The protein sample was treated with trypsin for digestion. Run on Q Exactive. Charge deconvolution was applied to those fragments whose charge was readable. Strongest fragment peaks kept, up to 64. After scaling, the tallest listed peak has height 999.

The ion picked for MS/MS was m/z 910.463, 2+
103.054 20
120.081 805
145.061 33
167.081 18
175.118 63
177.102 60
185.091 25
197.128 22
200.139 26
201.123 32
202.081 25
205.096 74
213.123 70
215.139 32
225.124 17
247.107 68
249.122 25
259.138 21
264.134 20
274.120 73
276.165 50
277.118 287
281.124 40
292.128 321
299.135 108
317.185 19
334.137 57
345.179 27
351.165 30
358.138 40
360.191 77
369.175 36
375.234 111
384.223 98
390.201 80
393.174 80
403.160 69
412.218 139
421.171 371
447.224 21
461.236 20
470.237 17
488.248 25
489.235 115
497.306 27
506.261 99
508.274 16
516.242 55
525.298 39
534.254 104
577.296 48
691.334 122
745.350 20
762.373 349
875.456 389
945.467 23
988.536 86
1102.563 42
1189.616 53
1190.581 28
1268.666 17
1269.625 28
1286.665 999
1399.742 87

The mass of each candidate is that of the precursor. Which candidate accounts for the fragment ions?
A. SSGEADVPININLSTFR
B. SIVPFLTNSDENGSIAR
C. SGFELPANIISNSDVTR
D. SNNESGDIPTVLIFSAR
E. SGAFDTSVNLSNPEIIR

Choice C, SGFELPANIISNSDVTR. Matched fragment ions of the b and y series: 1 for A, 2 for B, 12 for C, 2 for D and 2 for E.

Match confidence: confident
Labelled peaks: 1286.665 = y12, 120.081 = Imm-F, 421.171 = b4, 292.128 = b3, 277.118 = FE internal, 691.334 = y6, 375.234 = y3, 534.254 = b5, 506.261 = a5, 1399.742 = y13, 393.174 = a4, 390.201 = FEL internal, 205.096 = GF internal, 274.120 = b3-18, 403.160 = b4-18, 175.118 = y1, 177.102 = GF-28 internal, 334.137 = GFE internal, 516.242 = b5-18, 1189.616 = y11, 276.165 = y2, 577.296 = y5, 145.061 = b2, 201.123 = IS internal, 202.081 = SN internal, 249.122 = FE-28 internal, 447.224 = GFEL internal, 259.138 = y2-17, 264.134 = a3, 1268.666 = y12-18